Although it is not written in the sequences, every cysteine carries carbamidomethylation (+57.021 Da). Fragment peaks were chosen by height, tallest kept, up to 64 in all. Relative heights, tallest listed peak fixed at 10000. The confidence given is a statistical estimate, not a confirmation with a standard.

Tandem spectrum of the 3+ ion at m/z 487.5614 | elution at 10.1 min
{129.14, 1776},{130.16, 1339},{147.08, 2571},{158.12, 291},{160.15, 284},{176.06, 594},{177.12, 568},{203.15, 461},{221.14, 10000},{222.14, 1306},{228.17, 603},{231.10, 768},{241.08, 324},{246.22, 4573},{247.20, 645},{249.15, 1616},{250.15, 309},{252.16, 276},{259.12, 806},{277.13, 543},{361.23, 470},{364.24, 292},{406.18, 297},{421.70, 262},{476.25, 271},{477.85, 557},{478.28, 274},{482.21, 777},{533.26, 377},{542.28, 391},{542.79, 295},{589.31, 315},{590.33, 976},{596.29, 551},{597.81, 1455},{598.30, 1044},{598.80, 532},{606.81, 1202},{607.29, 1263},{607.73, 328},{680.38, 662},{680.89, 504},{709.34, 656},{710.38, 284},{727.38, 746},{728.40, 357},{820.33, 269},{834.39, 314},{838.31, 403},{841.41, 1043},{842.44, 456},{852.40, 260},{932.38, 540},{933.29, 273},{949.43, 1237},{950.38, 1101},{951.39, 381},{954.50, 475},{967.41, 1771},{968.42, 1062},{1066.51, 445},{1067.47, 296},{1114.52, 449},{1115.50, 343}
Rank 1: TFEELNHNDDVK (very strong, 99%)
Mods: none; Molecular formula: C62H93N17O24; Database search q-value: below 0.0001; Measured neutral mass: 1459.662 Da; Residues whose order the peaks leave open: none
Assignments:
- 129.14: y1-H2O
- 147.08: y1
- 221.14: a2
- 228.17: y2-H2O
- 231.10: b2-H2O
- 246.22: y2
- 249.15: b2
- 361.23: y3
- 364.24: y6++
- 476.25: y4
- 477.85: y8++
- 590.33: y5
- 597.81: y10-H2O++
- 606.81: y10++
- 680.38: y11++
- 709.34: y6-H2O
- 727.38: y6
- 728.40: y6 isotope
- 841.41: y7
- 842.44: y7 isotope
- 954.50: y8
- 967.41: b8-H2O
- 968.42: b8-H2O isotope
- 1066.51: y9-NH3
- 1067.47: y9-NH3 isotope

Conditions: organism=Nitrosopumilus maritimus SCM1. Sample conditions: strain: SCM1; material: whole cells; medium: trace metal clean medium with 1 mM ammonia. Digestion protease: trypsin. Measurements were performed with Orbitrap Fusion as the instrument. Low-resolution MS/MS; allow 0.5 m/z on fragment masses.